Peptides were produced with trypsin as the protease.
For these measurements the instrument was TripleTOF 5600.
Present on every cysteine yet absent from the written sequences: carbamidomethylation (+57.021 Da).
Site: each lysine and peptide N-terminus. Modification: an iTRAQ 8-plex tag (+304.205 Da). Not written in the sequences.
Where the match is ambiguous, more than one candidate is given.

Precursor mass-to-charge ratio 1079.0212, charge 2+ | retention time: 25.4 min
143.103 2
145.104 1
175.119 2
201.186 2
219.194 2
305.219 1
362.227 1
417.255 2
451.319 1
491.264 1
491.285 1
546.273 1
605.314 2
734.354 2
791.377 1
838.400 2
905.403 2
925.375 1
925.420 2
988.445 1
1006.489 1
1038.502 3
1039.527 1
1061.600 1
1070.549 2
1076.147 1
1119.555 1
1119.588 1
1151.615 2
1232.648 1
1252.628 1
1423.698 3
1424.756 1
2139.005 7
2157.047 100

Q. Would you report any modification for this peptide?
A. None.

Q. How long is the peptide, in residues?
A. The peptide is 16 residues long.

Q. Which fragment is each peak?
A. y1 +R at 175.119 | y6 at 838.400 | y7 +S at 925.420 | y8 +L at 1038.502 | y9 +I at 1151.615 | y10 +T at 1252.628 | y12 +GN at 1423.698 | b2 +GE at 491.285 | b3 +N at 605.314 | b4 +E at 734.354 | b5 +G at 791.377 | b7 +NT at 1006.489 | b8 +I at 1119.555 | b9 +L at 1232.648 | b7-H2O at 988.445 | precursor at 2157.047

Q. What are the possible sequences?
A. GENEGNTILSYEELER
Certainty: firm, 99%

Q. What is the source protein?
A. Uncharacterized protein (Ahy_B01g051872, A0A445AN76), residues 248 to 263 (other genes whose proteins hold it: 1).

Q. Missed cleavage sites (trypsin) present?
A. Zero missed sites.

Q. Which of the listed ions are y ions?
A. y1, y6, y7, y8, y9, y10 and y12.